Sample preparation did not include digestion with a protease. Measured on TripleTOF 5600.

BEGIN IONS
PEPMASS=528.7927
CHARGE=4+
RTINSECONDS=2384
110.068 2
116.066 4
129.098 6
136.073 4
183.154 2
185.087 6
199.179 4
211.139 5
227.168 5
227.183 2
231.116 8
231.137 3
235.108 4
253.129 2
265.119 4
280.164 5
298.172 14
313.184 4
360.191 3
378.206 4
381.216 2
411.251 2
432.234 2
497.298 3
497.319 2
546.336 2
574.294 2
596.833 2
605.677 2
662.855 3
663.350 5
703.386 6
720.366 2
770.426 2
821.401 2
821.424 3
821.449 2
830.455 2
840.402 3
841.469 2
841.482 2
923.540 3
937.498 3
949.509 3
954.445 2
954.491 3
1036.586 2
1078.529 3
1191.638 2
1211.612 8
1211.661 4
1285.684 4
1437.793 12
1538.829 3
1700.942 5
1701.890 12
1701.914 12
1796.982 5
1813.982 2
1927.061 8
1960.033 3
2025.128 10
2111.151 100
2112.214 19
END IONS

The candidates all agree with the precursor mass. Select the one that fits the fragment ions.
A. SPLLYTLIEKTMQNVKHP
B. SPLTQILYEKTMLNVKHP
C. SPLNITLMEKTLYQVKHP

A, peptide SPLLYTLIEKTMQNVKHP.

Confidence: 0.99
Peak assignments: y1 (116.066); y2 (253.129); y3 (381.216); y8 (954.491); y10 (1211.612); y11 2+ (662.855); y12 (1437.793); y13 (1538.829); y14 (1701.890); y15 3+ (605.677); y17 (2025.128); b2 (185.087); b3 (298.172); b4 (411.251); y15-H2O (1796.982); b3-H2O (280.164); b7-H2O (770.426); int LYT-H2O (360.191); int LYT (378.206); Imm-Y (136.073); y11 2+ M+1 (663.350)